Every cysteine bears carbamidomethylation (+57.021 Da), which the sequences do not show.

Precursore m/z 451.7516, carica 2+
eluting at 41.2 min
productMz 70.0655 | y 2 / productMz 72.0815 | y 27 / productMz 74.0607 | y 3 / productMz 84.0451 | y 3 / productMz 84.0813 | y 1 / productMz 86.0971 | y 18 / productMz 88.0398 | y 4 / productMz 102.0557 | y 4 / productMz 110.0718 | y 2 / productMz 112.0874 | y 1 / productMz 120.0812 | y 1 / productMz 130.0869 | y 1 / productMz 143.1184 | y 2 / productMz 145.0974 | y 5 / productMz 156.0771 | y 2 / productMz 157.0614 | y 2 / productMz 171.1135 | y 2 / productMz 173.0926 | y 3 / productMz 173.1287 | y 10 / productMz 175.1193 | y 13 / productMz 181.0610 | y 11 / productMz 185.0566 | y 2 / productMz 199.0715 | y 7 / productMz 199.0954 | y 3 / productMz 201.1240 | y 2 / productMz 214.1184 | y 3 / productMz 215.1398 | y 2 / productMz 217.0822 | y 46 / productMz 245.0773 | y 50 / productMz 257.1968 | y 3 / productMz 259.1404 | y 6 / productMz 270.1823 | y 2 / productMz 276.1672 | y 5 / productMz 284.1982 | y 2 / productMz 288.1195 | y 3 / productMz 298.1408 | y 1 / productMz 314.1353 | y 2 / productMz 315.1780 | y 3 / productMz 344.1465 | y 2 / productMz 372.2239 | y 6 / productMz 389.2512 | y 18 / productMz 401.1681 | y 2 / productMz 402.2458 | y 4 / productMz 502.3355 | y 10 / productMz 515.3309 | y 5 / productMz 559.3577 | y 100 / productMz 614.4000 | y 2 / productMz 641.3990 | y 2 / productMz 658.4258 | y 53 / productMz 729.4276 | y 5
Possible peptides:
1) DEVGILTR (confidence 99%)
Molecular formula: C38H67N11O14
Calculated mass: 901.4869 Da
Share of listed intensity explained: 82%
Backbone bonds with an ion: 6 of 7
Protein: Methyl-accepting chemotaxis protein (FUT82_16140, A0A0B7GWI5)
Precursor neutral mass: 901.489 Da
Fragment matches: {"y5+": 559.3577, "y6+": 658.4258, "b2+": 245.0773, "a2+": 217.0822, "Imm-V": 72.0815, "y3+": 389.2512, "Imm-L/I": 86.0971, "y1+": 175.1193, "y4+": 502.3355, "y3-NH3+": 372.2239, "y2-NH3+": 259.1404, "y2+": 276.1672, "a1+": 88.0398, "Imm-E": 102.0557, "Imm-E-H2O": 84.0451, "Imm-T": 74.0607, "internal-GI": 171.1135, "internal-LT": 215.1398, "internal-VGI": 270.1823, "internal-GI-CO": 143.1184, "b4+": 401.1681, "b3+": 344.1465, "y6-NH3+": 641.3990, "internal-GIL": 284.1982, "Imm-R-NH3": 112.0874}

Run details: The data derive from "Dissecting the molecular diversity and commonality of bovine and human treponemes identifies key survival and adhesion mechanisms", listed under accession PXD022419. Conditions of this sample: organism: Treponema phagedenis; material: cell pellet. Digestion enzyme: trypsin. Instrument = Q Exactive.